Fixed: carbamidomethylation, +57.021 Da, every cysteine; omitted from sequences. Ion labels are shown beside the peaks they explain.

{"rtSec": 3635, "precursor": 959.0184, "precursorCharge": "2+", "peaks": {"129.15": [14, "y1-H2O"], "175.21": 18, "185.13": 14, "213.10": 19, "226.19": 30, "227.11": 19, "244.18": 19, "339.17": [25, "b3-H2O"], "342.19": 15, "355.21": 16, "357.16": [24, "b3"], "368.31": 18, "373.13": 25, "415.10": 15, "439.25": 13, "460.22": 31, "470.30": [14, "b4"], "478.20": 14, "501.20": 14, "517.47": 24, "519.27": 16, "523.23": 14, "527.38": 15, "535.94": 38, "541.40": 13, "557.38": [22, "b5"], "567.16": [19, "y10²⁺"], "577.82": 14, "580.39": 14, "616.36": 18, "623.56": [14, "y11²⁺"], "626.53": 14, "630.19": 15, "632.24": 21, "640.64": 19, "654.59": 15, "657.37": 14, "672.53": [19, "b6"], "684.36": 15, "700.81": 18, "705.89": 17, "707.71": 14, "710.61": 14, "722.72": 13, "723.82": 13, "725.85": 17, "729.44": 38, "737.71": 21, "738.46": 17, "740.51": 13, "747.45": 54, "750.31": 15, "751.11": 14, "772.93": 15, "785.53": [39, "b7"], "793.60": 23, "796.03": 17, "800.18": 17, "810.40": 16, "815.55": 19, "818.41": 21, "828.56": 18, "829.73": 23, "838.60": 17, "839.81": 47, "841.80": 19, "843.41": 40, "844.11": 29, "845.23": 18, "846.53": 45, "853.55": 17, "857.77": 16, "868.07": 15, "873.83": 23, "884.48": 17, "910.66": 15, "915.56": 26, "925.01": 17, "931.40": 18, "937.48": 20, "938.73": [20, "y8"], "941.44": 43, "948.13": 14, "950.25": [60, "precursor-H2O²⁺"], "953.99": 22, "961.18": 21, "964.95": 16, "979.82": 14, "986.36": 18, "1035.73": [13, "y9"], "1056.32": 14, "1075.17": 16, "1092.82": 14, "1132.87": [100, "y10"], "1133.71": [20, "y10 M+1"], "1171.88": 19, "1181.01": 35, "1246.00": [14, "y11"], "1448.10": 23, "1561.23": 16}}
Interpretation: MPQISDLPPHTQAQILK (prob. 99%)
Chemical formula: C85H141N23O25S; Calculated monoisotopic mass: 1916.0190 Da; Cleavages seen: 7 of 16; Protein: Cell division protein FtsZ (ftsZ, A0AAX3WBU7); Protein's organism: Methylorubrum extorquens; Observed mass: 1916.022 Da; Residues whose order the peaks leave open: M1-Q3, H10-K17

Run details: Organism(s): Methylorubrum extorquens PA1. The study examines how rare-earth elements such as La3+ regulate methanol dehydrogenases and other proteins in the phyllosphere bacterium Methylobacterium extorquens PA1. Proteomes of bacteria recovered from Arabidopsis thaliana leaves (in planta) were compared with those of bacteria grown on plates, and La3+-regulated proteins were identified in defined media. Conditions of this sample: strain: PA1; material: bacterial cells. Proteins were cut into peptides with trypsin. Mass spectrometer Orbitrap Fusion, fragmentation HCD. The fragment scans are low resolution (about ±0.5 m/z).